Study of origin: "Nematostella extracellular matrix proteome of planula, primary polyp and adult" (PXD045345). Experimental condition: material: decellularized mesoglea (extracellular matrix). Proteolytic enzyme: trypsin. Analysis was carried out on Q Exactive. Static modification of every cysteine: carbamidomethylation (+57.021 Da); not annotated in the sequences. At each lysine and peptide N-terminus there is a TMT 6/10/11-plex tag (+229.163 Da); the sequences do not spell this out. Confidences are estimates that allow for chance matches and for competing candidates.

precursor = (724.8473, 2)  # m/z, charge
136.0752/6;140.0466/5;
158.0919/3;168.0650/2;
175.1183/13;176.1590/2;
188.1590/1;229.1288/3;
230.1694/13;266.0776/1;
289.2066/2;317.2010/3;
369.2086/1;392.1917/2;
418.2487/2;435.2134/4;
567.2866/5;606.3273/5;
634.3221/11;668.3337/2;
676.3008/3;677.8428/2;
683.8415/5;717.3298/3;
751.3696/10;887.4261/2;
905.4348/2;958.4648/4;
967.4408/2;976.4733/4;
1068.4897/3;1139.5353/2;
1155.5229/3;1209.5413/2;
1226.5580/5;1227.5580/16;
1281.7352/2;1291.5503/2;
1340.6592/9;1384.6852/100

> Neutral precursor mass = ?
The calculation (m/z − 1.00728) × 2 returns 1447.680 Da.

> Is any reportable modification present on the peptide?
Yep: oxidation on M5.

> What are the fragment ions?
y1 +R at 175.1183; y5 at 567.2866; y6 +T at 668.3337; b1 +S at 317.2010; b2 +T at 418.2487; b4 +TD at 634.3221; y1-NH3 at 158.0919; y2-NH3 at 229.1288; y3-NH3 at 392.1917; y7-CH4SO at 751.3696; y9-CH4SO at 967.4408; y10-CH4SO at 1068.4897; b7-CH4SO at 905.4348; b8-CH4SO at 976.4733; b9-CH4SO at 1139.5353; a1 at 289.2066; a4 at 606.3273; immonium Y at 136.0752; whole tag at 230.1694

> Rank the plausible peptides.
STTDM[+15.9949]TSAYAR
Match confidence: very strong

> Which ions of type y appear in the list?
y1, y5 and y6.

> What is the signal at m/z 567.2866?
You are looking at y5 at m/z 567.2866, which corresponds to the last 5 residues (SAYAR), charge 1+.